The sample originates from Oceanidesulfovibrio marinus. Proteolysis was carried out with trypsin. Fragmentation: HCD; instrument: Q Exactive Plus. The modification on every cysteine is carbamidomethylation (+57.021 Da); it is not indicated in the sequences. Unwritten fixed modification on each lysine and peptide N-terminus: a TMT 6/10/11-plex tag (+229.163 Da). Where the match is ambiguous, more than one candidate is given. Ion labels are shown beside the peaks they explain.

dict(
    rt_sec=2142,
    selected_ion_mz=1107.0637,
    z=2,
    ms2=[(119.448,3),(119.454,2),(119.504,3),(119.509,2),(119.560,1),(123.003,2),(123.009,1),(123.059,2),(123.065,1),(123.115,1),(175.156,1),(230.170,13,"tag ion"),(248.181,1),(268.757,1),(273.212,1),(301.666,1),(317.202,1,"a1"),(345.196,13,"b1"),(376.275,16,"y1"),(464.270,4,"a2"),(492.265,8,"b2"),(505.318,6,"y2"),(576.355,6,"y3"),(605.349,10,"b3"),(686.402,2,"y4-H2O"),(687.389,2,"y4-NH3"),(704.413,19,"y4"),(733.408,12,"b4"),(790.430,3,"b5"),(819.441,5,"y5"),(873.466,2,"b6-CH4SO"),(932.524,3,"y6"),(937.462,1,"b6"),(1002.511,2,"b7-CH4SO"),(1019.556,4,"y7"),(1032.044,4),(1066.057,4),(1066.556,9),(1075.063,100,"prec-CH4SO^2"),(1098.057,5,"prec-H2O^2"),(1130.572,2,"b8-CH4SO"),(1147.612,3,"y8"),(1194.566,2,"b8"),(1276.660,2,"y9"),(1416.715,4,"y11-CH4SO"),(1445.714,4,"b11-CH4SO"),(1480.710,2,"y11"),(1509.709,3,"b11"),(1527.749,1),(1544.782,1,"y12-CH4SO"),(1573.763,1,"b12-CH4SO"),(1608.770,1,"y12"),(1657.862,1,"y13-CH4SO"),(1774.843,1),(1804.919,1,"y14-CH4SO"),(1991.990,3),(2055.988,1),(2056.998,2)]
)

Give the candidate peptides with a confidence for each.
{"DFLQGM(ox)EQSLDQAEK": "99%"}

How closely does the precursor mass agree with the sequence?
Since the calculated m/z is 1107.0616, the error works out to +1.9 ppm.

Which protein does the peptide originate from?
Uncharacterized protein (DQK91_14095, A0A6P1ZE46), residues 14 to 28.

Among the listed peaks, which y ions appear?
y1, y2, y3, y4, y5, y6, y7, y8, y9, y11 and y12.

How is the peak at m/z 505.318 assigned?
m/z: 505.318 | Ion: y2 | Description: the last 2 residues (EK), charge 1+